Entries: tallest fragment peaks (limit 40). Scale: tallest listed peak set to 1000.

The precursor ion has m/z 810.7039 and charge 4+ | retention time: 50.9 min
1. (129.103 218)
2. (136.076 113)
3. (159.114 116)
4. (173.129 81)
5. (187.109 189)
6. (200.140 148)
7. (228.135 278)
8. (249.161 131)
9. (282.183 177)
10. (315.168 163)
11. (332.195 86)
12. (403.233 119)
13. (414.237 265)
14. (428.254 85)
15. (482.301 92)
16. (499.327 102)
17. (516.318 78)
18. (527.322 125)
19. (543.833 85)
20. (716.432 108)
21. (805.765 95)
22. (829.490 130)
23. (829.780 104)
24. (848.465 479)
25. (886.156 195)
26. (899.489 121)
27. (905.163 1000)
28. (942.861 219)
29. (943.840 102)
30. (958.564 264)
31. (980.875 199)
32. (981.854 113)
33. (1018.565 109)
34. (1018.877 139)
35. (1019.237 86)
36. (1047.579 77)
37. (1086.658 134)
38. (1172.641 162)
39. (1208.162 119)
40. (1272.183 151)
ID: VSLNIGLGAASQNNKLMEEALKELTVIAGQK
How sure: 99%
PTMs: none
Formula: C140H243N39O46S
Explained intensity: 81%
Precursor neutral mass: 3238.786 Da
Peak assignments: {"129.103": "y1-H2O", "159.114": "a2", "187.109": "b2", "200.140": "int(LN-CO)", "228.135": "int(LN)", "282.183": "b3-H2O", "315.168": "y3-NH3", "332.195": "y3", "403.233": "y4", "414.237": "b4", "428.254": "int(SLNI)", "499.327": "a5", "516.318": "y5", "527.322": "b5", "543.833": "y10^2", "716.432": "y7", "848.465": "y24^3", "886.156": "y25^3", "905.163": "y26^3", "942.861": "y27^3", "958.564": "y9", "980.875": "y28^3", "1018.565": "y29^3", "1047.579": "y30^3", "1086.658": "y10", "1172.641": "y21^2", "1208.162": "y22^2", "1272.183": "y24^2"}

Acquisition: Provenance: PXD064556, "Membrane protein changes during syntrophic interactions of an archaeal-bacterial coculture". The study covers Nitratidesulfovibrio vulgaris str. Hildenborough and Methanococcus maripaludis S2. Sample details: material: whole cells; medium: CCMA medium, anaerobic, 37 °C; time: stationary phase. Cleavage enzyme: trypsin. Instrument and fragmentation method: Orbitrap Exploris 480, HCD.